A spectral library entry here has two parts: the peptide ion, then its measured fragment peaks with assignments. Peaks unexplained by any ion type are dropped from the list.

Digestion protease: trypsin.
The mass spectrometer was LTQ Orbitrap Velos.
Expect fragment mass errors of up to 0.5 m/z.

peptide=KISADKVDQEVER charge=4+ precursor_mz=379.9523
- 304.24 | 61 "y2"
- 322.30 | 18 "b6++"
- 403.31 | 51 "y3"
- 404.31 | 11 "y3 isotope"
- 493.48 | 46 "b9++"
- 532.34 | 13 "y4"
- 557.94 | 100 "b10++"
Conf.: 95%